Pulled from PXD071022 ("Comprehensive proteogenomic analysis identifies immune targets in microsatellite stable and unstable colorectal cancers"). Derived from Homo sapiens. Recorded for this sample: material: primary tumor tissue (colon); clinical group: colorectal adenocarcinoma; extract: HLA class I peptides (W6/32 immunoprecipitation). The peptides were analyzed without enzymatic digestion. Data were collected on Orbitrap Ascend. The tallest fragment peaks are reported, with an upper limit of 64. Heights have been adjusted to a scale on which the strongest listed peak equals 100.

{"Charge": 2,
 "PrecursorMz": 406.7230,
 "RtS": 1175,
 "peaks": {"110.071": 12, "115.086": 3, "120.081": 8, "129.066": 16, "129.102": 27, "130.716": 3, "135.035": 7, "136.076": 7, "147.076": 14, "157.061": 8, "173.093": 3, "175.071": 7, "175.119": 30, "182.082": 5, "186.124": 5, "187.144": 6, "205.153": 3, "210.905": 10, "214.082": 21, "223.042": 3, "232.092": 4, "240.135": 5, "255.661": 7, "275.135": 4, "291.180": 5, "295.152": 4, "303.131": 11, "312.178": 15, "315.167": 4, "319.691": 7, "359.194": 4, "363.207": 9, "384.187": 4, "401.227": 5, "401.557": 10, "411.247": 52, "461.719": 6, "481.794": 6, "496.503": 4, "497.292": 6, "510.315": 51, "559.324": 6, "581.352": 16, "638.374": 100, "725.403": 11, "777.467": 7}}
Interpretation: SSGAVVHR (high, 99%)
Molecular formula: C33H57N13O11
Matched intensity: 73%
Bond coverage: 7 of 7
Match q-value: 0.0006
Protein match: Krueppel-like factor 16 (KLF16, Q9BXK1)
Protein positions: 20-27
Observed mass: 811.431 Da
Order not fixed by the main ion series: none
Peaks accounted for: 175.119 (y1 +R), 312.178 (y2 +H), 411.247 (y3 +V), 510.315 (y4 +V), 255.661 (y4++), 581.352 (y5 +A), 291.180 (y5++), 638.374 (y6 +G), 319.691 (y6++), 725.403 (y7 +S), 363.207 (y7++), 175.071 (b2 +SS), 232.092 (b3 +G), 303.131 (b4 +A), 295.152 (y2-NH3), 157.061 (b2-H2O), 214.082 (b3-H2O), 384.187 (b5-H2O), 147.076 (a2), 275.135 (a4), 129.066 (internal GA), 315.167 (internal SGAV), 110.071 (Imm-H)